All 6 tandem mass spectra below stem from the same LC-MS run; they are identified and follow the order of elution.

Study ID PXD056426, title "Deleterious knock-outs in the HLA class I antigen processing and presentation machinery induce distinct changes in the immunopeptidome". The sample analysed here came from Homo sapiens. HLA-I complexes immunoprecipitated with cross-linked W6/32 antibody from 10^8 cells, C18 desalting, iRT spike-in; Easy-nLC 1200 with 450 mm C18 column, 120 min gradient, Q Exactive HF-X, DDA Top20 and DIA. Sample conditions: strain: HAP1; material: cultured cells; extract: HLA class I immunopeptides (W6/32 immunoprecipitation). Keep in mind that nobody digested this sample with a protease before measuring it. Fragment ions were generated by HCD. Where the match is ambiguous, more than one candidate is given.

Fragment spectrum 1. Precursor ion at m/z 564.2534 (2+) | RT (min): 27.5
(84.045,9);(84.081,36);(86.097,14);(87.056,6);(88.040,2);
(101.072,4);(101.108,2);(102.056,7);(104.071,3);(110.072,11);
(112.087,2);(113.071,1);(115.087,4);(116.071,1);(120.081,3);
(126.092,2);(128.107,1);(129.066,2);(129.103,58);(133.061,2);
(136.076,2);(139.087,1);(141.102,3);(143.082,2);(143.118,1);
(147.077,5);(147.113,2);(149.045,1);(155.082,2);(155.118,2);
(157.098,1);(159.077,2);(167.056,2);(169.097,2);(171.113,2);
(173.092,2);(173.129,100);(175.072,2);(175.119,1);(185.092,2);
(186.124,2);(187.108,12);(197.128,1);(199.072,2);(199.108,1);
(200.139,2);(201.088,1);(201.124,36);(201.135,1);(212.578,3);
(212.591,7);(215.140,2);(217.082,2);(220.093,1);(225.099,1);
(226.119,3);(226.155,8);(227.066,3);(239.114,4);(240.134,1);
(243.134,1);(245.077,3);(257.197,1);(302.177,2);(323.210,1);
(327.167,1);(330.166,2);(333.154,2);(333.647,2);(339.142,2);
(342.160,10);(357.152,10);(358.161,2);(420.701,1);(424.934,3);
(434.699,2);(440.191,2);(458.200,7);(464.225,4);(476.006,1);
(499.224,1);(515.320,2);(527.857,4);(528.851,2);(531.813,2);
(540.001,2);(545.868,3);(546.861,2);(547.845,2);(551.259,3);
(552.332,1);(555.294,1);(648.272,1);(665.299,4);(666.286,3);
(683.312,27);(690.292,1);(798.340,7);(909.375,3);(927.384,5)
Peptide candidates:
1) SLEDPQTHSN | very strong
Bonds covered: 7 of 9 | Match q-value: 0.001 | Neutral mass: 1126.492 Da | Residues whose order the peaks leave open: S1-L2, P5-Q6
Peak labels: 173.129 is a2, 201.124 is b2, 683.312 is y6, 86.097 is immonium L/I, 110.072 is immonium H, 357.152 is y3, 342.160 is y6^2, 84.045 is immonium E-H2O, 798.340 is y7, 102.056 is immonium E, 458.200 is y4, 87.056 is immonium N, 927.384 is y8, 101.072 is immonium Q, 665.299 is y6-H2O, 239.114 is internal TH, 464.225 is internal PQTH, 666.286 is y6-NH3, 909.375 is y8-H2O, 226.119 is internal PQ, 227.066 is internal ED-H2O, 245.077 is internal ED, 551.259 is internal PQTHS, 358.161 is internal LED, 440.191 is y4-H2O, 133.061 is y1, 217.082 is internal ED-CO, 333.647 is y6-NH3^2, 88.040 is immonium D, 330.166 is b3, 339.142 is y3-H2O, 333.154 is y6-H2O^2, 215.140 is internal LE-CO, 220.093 is y2, 243.134 is internal LE, 225.099 is internal HS, 327.167 is internal PQT

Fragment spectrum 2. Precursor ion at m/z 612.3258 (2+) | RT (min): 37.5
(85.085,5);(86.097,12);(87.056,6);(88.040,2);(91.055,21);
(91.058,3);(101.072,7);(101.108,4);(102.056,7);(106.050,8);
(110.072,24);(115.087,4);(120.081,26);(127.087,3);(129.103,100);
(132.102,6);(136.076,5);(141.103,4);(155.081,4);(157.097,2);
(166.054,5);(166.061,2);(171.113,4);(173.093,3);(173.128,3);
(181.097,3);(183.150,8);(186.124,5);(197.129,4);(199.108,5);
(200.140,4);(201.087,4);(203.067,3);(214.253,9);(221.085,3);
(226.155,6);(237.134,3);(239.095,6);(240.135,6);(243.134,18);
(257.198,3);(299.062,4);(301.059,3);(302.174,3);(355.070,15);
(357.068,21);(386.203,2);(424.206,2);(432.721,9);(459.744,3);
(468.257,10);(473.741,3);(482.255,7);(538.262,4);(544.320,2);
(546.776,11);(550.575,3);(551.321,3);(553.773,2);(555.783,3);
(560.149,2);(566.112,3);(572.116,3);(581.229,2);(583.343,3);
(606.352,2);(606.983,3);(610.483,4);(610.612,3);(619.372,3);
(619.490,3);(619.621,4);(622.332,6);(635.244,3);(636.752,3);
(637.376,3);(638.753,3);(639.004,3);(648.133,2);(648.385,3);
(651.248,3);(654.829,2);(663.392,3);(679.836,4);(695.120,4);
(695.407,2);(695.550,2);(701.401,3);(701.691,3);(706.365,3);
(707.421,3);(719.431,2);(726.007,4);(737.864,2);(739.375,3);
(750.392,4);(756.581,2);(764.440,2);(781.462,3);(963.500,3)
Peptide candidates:
1) KEQVHQGGVEL | very strong
Bonds covered: 7 of 10 | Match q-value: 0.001 | Neutral mass: 1222.637 Da | Residues whose order the peaks leave open: K1-Q3
Peak labels: 110.072 is immonium H, 243.134 is y2-H2O, 86.097 is immonium L/I, 546.776 is b10^2, 432.721 is b8^2, 482.255 is b9^2, 102.056 is immonium E, 101.072 is immonium Q, 132.102 is y1, 240.135 is b2-H2O, 622.332 is b5, 538.262 is b10-NH3^2, 750.392 is b6, 101.108 is a1, 963.500 is b9, 473.741 is b9-NH3^2, 739.375 is y7, 386.203 is b3, 424.206 is b8-NH3^2

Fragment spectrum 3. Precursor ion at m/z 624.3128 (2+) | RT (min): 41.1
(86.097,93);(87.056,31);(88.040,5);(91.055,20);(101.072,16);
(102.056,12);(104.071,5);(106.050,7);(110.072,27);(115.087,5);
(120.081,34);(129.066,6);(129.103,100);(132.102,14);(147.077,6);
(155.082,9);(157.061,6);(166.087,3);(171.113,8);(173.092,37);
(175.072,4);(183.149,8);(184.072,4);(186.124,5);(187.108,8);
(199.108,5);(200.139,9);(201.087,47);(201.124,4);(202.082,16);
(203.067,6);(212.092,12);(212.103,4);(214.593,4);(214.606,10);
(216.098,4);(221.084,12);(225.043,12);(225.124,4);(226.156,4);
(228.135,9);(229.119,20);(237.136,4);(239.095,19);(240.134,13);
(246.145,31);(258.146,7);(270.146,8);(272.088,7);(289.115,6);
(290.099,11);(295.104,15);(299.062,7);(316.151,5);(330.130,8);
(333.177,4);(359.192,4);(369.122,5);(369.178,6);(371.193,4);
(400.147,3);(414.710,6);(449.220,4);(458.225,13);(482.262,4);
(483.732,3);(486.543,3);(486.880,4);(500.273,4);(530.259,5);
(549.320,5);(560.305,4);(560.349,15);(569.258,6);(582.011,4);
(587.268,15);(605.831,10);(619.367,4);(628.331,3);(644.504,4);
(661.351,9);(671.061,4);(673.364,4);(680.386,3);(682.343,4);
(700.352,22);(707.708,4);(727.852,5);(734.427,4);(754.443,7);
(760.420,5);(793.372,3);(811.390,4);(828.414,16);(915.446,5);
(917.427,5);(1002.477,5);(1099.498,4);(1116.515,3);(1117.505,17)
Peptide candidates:
1) AEEKEIQSSNL | very strong
Bonds covered: 9 of 10 | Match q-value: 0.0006 | Neutral mass: 1246.611 Da | Residues whose order the peaks leave open: A1-E2
Peak labels: 86.097 is immonium L/I, 201.087 is b2, 173.092 is a2, 87.056 is immonium N, 246.145 is y2, 700.352 is b6, 229.119 is y2-NH3, 828.414 is b7, 101.072 is immonium Q, 587.268 is b5, 132.102 is y1, 458.225 is b4, 102.056 is immonium E, 228.135 is y2-H2O, 661.351 is y6, 330.130 is b3, 414.710 is b7^2, 289.115 is internal SSN, 569.258 is b5-H2O, 1002.477 is b9, 530.259 is y5-H2O, 316.151 is y3-NH3, 915.446 is b8, 682.343 is b6-H2O, 333.177 is y3, 371.193 is internal EIQ, 811.390 is b7-NH3, 1099.498 is b10-NH3, 500.273 is internal EKEI, 449.220 is b8-H2O^2, 1116.515 is b10

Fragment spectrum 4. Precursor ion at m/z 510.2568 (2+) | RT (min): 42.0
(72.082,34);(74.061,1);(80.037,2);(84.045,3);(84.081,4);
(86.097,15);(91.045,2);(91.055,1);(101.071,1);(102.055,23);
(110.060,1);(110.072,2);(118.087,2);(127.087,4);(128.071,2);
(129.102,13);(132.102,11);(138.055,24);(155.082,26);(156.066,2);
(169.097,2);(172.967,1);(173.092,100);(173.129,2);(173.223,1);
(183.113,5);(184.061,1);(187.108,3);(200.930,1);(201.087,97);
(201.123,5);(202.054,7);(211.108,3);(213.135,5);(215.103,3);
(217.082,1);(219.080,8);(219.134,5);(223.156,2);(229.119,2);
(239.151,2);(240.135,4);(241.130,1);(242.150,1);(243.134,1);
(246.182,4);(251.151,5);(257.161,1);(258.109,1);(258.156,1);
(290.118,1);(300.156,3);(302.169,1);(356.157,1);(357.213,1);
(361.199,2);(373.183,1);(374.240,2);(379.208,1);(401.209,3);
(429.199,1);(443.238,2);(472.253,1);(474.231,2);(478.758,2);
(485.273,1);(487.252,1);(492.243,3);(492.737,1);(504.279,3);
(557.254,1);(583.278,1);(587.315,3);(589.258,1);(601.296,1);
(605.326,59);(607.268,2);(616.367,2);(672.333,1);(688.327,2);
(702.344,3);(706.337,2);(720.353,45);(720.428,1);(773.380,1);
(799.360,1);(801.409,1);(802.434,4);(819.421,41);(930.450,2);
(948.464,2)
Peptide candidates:
1) AEVDTRESL | very strong
Bonds covered: 8 of 8 | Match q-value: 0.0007 | Neutral mass: 1018.499 Da | Residues whose order the peaks leave open: none
Peak labels: 173.092 is a2, 201.087 is b2, 605.326 is y5, 720.353 is y6, 819.421 is y7, 72.082 is immonium V, 102.055 is immonium E, 86.097 is immonium L/I, 132.102 is y1, 201.123 is y2-H2O, 219.134 is y2, 215.103 is internal VD, 300.156 is b3, 187.108 is internal VD-CO, 84.045 is immonium E-H2O, 211.108 is internal EV-H2O, 504.279 is y4, 702.344 is y6-H2O, 587.315 is y5-H2O, 401.209 is y7-H2O^2, 229.119 is internal EV, 474.231 is internal TRES, 930.450 is y8-H2O, 948.464 is y8, 801.409 is y7-H2O, 472.253 is internal VDTR, 672.333 is b6, 217.082 is internal DT, 258.156 is internal TR, 74.061 is immonium T, 487.252 is y4-NH3, 373.183 is internal DTR
Probably co-isolated: AM[+15.9949]ADLEQKV (2+), giving 118.087 is y1, 219.080 is b2, 246.182 is y2, 290.118 is b3, 374.240 is y3, 616.367 is y5, 802.434 is y7

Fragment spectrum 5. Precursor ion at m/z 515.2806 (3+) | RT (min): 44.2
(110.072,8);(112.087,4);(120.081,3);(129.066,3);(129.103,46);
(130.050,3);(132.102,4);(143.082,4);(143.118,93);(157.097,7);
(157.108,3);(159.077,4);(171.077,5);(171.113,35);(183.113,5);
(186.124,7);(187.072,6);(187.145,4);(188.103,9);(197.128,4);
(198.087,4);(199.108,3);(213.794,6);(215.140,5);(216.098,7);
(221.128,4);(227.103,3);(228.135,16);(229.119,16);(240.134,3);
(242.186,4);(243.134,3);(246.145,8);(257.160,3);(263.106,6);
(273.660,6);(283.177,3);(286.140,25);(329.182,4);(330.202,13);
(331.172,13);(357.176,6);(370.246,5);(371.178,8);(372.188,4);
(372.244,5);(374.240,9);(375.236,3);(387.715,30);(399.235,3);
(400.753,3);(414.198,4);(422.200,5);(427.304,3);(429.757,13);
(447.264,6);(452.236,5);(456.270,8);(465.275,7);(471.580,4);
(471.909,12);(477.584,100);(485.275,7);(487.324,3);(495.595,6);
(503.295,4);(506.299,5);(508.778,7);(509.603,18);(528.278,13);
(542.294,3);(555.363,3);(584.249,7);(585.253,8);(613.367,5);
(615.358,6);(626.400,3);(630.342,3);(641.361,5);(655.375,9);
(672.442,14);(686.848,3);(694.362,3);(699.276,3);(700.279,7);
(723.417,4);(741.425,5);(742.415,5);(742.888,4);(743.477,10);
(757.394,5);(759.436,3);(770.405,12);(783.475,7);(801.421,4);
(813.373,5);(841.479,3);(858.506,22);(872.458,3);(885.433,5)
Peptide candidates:
1) RELELEDRQSRL | very strong
Bonds covered: 9 of 11 | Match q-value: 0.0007 | Neutral mass: 1542.820 Da | Residues whose order the peaks leave open: E2-L3, S10-R11
Peak labels: 387.715 is y6^2, 509.603 is parent-NH3^3, 330.202 is y5^2, 528.278 is b4, 770.405 is b6, 508.778 is y8^2, 641.361 is b5, 885.433 is b7, 452.236 is y7^2, 742.415 is a6, 757.394 is y6-NH3, 613.367 is a5, 112.087 is immonium R-NH3, 132.102 is y1, 503.295 is y4, 694.362 is y11^2, 399.235 is b3, 375.236 is y3
Probably co-isolated: GLDAGKIKQV (2+), giving 171.113 is b2, 246.145 is y2, 286.140 is b3, 357.176 is b4, 374.240 is y3, 414.198 is b5, 487.324 is y4, 542.294 is b6, 655.375 is b7, 672.442 is y6, 743.477 is y7, 783.475 is b8, 858.506 is y8

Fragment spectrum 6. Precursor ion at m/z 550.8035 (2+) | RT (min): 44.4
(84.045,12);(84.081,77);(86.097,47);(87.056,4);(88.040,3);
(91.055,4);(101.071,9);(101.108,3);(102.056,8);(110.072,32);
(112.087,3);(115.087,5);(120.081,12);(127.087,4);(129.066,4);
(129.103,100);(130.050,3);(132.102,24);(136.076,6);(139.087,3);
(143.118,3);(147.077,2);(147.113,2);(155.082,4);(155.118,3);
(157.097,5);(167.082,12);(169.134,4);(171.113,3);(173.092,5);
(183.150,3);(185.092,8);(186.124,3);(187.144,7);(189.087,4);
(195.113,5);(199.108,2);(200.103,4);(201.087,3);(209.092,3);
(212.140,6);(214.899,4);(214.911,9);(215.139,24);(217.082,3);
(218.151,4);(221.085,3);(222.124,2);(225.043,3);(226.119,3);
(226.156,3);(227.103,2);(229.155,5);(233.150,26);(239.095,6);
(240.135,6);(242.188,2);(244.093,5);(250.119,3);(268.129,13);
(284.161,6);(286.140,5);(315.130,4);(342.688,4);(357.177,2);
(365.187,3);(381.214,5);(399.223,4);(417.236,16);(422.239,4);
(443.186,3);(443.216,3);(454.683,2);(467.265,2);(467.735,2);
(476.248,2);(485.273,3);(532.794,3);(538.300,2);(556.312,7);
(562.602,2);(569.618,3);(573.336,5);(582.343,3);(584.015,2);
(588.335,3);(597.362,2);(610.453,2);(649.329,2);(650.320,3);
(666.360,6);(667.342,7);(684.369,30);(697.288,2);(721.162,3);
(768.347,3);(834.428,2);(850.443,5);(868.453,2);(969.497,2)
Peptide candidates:
1) KLNEAQPSTI | very strong
Bonds covered: 6 of 9 | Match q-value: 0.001 | Neutral mass: 1099.592 Da | Residues whose order the peaks leave open: K1-L2, N3-E4, P7-S8
Peak labels: 84.081 is immonium K-NH3, 86.097 is immonium L/I, 684.369 is b6, 233.150 is y2, 132.102 is y1, 215.139 is y2-H2O, 417.236 is y4, 268.129 is internal PST-H2O, 84.045 is immonium E-H2O, 101.071 is immonium Q, 102.056 is immonium E, 556.312 is b5, 667.342 is b6-NH3, 666.360 is b6-H2O, 850.443 is b8-H2O, 286.140 is internal PST, 87.056 is immonium N, 342.688 is b6^2, 399.223 is y4-H2O, 315.130 is internal NEA, 101.108 is a1, 443.186 is internal NEAQ, 485.273 is b4, 969.497 is b9, 868.453 is b8, 538.300 is b5-H2O, 476.248 is b9-H2O^2, 467.265 is b4-H2O, 357.177 is internal LNE, 242.188 is b2